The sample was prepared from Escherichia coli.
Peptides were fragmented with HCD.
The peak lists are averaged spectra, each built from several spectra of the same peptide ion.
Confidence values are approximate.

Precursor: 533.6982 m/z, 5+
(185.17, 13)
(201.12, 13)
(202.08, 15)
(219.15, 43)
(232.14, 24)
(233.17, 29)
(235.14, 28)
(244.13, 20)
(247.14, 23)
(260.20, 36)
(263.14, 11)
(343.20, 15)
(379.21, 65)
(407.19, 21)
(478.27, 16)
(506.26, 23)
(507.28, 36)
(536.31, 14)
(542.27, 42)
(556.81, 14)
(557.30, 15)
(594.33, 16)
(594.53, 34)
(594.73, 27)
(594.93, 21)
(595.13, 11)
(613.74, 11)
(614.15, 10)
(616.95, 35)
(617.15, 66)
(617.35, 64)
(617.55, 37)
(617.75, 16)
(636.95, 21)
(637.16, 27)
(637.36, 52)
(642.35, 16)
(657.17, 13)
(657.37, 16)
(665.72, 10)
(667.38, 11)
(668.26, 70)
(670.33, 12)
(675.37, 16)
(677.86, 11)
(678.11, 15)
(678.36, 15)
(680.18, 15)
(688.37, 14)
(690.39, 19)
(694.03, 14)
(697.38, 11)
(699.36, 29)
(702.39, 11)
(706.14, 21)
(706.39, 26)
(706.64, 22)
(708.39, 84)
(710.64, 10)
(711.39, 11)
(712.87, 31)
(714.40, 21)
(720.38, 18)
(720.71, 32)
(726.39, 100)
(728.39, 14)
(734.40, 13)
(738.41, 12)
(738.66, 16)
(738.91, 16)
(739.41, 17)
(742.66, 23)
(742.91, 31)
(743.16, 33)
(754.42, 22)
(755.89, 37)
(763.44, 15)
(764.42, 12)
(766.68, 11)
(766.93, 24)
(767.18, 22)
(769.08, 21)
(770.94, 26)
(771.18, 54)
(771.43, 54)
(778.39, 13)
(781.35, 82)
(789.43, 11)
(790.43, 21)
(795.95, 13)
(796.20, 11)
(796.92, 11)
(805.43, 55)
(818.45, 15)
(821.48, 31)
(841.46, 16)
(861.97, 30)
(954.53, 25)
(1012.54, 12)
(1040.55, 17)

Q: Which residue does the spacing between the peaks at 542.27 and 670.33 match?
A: Gap of 128.06 observed, consistent with residue mass 128.06 for glutamine (Q).

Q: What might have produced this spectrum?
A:
- VFIKPGN[Deamidated]GKIVINQRSLEQYFGR, confident

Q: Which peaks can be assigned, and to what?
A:
| m/z | ion |
|---|---|
| 726.39 | y19+++ |
| 379.21 | y3 |
| 805.43 | y13++ |
| 219.15 | a2 |
| 542.27 | y4 |
| 755.89 | y12++ |
| 861.97 | y14++ |
| 699.36 | y11++ |
| 954.53 | y16++ |
| 232.14 | y2 |
| 247.14 | b2 |
| 769.08 | y20+++ |
| 1040.55 | y18++ |
| 739.41 | b7-H2O |
| 694.03 | y18+++ |
| 670.33 | y5 |
| 796.92 | y13-NH3++ |
| 665.72 | b18+++ |

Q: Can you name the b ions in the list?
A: b2 and b18.